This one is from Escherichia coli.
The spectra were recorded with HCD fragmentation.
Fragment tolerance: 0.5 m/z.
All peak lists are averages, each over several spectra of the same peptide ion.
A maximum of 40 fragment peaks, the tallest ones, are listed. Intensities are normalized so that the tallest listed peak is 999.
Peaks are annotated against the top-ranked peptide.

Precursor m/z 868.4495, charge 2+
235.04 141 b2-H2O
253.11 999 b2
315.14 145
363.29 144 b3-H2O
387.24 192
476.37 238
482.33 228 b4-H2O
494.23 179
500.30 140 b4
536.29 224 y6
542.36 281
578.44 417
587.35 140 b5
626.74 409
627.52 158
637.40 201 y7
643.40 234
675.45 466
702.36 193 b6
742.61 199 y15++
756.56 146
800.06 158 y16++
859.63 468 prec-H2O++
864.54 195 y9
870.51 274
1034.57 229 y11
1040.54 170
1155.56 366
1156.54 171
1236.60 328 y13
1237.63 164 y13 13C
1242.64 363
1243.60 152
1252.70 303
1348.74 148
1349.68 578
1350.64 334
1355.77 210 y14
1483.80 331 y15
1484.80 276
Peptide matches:
1. HDKL[+6.0201]SDAVNLTGGTSSK | 0.99
Modifications: a heavy SILAC label on L4 | Elemental formula: C65[13C]6H120N22O28 | Calculated mass: 1734.8844 Da | Bonds covered: 9 of 16 | Taxon: Escherichia coli